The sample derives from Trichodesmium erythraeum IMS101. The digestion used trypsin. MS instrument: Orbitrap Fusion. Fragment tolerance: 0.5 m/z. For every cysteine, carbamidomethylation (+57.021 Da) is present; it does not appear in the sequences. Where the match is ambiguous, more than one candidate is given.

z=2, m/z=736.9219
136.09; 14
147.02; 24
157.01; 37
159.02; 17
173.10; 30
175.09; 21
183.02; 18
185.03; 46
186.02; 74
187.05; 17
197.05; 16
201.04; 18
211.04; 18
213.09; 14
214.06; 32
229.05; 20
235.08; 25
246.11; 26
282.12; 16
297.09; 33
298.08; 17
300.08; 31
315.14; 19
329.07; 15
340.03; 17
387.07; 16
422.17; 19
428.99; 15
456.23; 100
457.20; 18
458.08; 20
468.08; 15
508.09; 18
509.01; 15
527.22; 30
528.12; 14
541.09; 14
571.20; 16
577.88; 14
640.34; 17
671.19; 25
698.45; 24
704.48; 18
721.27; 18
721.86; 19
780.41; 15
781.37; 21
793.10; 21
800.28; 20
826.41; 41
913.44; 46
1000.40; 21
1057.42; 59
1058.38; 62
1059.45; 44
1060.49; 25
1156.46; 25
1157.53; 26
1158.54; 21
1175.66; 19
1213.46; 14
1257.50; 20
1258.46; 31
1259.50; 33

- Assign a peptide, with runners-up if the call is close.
  1) IALDFSGELAPIVK [0.99]

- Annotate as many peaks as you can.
  456.23 y4; 185.03 b2; 913.44 y9; 826.41 y8; 157.01 a2; 527.22 y5; 1157.53 y11-18; 246.11 y2; 1060.49 y10; 147.02 y1; 229.05 y2-17; 1175.66 y11; 640.34 y6

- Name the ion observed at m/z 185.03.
  What appears at m/z 185.03 is b2, namely the first 2 residues (IA), charge 1+.

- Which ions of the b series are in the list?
  b2.

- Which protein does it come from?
  Uncharacterized protein (Tery_1707, Q114V2), residues 305 to 318.

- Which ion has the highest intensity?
  What appears at m/z 456.23 is y4, namely the last 4 residues (PIVK), charge 1+.